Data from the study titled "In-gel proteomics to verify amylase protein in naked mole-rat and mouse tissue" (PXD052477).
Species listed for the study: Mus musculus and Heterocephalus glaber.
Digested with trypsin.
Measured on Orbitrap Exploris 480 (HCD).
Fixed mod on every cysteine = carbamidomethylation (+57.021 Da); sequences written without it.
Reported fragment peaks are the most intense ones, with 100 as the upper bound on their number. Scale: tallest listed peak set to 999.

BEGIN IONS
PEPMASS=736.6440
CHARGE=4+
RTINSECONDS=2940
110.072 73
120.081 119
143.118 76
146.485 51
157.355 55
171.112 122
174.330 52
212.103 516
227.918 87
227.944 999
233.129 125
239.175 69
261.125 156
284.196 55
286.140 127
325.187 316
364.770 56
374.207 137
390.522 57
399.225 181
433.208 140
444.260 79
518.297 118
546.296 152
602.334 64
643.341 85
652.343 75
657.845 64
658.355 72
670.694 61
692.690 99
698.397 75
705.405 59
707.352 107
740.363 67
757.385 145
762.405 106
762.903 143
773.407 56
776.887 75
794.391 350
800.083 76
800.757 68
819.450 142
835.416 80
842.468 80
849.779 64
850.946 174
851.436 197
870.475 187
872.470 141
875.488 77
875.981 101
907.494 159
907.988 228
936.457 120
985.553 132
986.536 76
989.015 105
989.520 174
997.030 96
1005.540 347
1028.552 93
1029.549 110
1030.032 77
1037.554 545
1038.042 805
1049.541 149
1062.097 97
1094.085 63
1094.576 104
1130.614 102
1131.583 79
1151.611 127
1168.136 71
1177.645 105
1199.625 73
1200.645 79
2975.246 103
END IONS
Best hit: LGLDFPNLPYLIDGTHKLTQSNAIM[Oxidation]R (prob. 99%)
Formula: C132H211N35O39S
Mass error: +4.9 ppm
Backbone bonds with an ion: 17 of 25
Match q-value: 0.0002
Species: Heterocephalus glaber
Neutral mass: 2942.547 Da
Peak identities:
m/z 1037.554: y18++
m/z 794.391: y14++
m/z 1005.540: y18-CH4SO++
m/z 325.187: internal PNL
m/z 907.988: y16++ M+1
m/z 870.475: b8
m/z 399.225: b4
m/z 989.520: y17++ M+1
m/z 850.946: y15++
m/z 907.494: y16++
m/z 546.296: b5
m/z 1049.541: y9
m/z 757.385: b7
m/z 762.903: y14-CH4SO++ M+1
m/z 433.208: internal GLDF
m/z 374.207: internal LPY
m/z 286.140: internal GLD
m/z 171.112: b2
m/z 936.457: y8
m/z 120.081: imm F
m/z 518.297: a5
m/z 707.352: y6
m/z 762.405: y14-CH4SO++
m/z 1177.645: y10
m/z 989.015: y17++
m/z 1028.552: y18-H2O++
m/z 643.341: b6
m/z 835.416: y7
m/z 875.488: y16-CH4SO++
m/z 800.083: y21+++
m/z 143.118: a2
m/z 110.072: imm H
m/z 1199.625: y21++
m/z 740.363: b7-NH3
m/z 657.845: y11++
m/z 1094.085: y19++
m/z 284.196: b3